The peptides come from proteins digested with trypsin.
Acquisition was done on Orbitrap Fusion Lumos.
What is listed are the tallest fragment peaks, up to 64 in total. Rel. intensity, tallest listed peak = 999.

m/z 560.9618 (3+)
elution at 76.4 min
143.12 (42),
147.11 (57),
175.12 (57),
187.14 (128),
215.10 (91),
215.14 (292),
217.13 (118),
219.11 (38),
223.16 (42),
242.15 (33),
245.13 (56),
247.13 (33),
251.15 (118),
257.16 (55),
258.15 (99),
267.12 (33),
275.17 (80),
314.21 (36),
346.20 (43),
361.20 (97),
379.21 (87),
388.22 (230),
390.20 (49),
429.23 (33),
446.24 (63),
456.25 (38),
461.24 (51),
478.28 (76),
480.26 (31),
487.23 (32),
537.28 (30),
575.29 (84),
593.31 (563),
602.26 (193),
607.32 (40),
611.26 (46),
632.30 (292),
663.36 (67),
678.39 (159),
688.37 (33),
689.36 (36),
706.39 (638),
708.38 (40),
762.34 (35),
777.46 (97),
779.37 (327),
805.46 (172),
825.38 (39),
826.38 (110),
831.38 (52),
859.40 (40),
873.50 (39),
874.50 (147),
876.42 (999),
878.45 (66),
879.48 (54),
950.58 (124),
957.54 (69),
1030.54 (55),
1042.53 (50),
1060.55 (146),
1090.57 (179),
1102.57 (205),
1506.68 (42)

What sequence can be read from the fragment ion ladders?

The precursor appears at m/z 560.9618 with charge 3+; its neutral mass is 1679.864 Da.

Beginning at water plus a proton (19.018), read the y ions from the C-terminus:
y1 147.11: +128.09 = K
y2 275.17: +128.06 = Q
y3 390.20: +115.03 = D
y(n) 632.30: +242.10 = possibly N + Q (order not shown)
y(n) 779.37: +147.07 = F
y(n) 876.42: +97.05 = P
Beyond the last y ion, up to the whole peptide (MH+): 804.45 = a gap of unknown composition

Here is the b series, read from the N-terminus and starting from a proton (1.007):
b2 251.15: +250.14 = possibly H + L/I (order not shown)
b3 379.21: +128.06 = Q
b4 478.28: +99.07 = V
b5 593.31: +115.03 = D
b6 706.39: +113.08 = L/I
b7 805.46: +99.07 = V

Putting the steps together: <gap 250.14>QVDLVPF<gap 242.10>DQK. This is not a full sequence. L stands for leucine or isoleucine, which have the same mass.

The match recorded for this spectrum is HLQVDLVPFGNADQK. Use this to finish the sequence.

HL accounts for the 250.14 gap (calc. 250.143).
GNA accounts for the 242.10 gap (calc. 242.102).
Whole peptide: calculated 1679.863 Da, measured 1679.864.

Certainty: confident, 99%
Ion assignments:
147.11  y1
215.10  int VD
217.13  int PF-CO
223.16  a2
242.15  int LQ
245.13  int PF
251.15  b2
257.16  y2-H2O
258.15  y2-NH3
275.17  y2
361.20  b3-H2O
379.21  b3
390.20  y3
456.25  int LQVD
478.28  b4
487.23  int PFGNA
593.31  b5
602.26  int PFGNAD
632.30  y6
678.39  a6
688.37  b6-H2O
689.36  b6-NH3
706.39  b6
762.34  y7-NH3
777.46  a7
779.37  y7
805.46  b7
859.40  y8-NH3
876.42  y8